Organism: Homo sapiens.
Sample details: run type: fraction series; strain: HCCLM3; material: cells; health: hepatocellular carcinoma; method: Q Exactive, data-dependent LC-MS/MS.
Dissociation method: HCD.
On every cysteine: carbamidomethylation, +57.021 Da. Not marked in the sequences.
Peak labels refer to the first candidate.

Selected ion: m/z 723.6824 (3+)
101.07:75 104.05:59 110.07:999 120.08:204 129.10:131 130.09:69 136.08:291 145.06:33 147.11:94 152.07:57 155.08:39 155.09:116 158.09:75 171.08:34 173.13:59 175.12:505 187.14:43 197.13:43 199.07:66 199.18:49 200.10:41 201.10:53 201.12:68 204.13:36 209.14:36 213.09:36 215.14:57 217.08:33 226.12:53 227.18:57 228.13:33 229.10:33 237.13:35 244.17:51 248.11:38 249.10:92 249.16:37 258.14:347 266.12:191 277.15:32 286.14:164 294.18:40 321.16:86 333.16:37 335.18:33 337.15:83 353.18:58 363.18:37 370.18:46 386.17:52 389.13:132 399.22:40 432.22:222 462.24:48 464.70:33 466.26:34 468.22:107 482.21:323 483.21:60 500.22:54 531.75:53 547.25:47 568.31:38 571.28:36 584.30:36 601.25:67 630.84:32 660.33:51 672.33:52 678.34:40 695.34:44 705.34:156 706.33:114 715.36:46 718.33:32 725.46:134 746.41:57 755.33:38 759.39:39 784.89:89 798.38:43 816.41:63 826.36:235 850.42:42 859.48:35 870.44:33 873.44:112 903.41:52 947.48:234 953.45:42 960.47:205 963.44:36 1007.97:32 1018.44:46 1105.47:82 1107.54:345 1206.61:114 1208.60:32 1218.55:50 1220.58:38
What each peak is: 175.12 = y1+ +R; 432.22 = y4+ +AAD; 547.25 = y5+ +D; 660.33 = y6+ +L; 873.44 = y9+ +GGV; 960.47 = y10+ +S; 1107.54 = y11+ +F; 1206.61 = y12+ +V; 784.89 = y16++; 850.42 = y17++ +M; 266.12 = b2+ +HQ; 601.25 = b5+ +GFM; 755.33 = b7+ +PG; 826.36 = b8+ +A; 482.21 = b9++ +H; 531.75 = b10++ +V; 158.09 = y1-NH3+; 1007.97 = y20-NH3++; 248.11 = b2-H2O+; 249.10 = b2-NH3+; 145.06 = internal SG; 155.08 = internal PG; 209.14 = internal HV-CO; 226.12 = internal PGA; 229.10 = internal MP; 237.13 = internal HV; 333.16 = internal QGF; 363.18 = internal PGAH; 399.22 = internal VLDA; 462.24 = internal PGAHV; 101.07 = immonium Q; 104.05 = immonium M; 110.07 = immonium H; 120.08 = immonium F
Shortlist:
1. HQGFMPGAHVFSGGVLDAADR (0.99)
Mods: none
Cleavages seen: 13 of 20
Protein match: Acyl-coenzyme A diphosphatase NUDT19 (NUDT19, A8MXV4)
Residues: 52-72
Protein's organism: Homo sapiens
Observed mass: 2168.025 Da
Stretches of unproven order: H1-Q2, G3-F4, P6-G7, G13-V15, A18-D20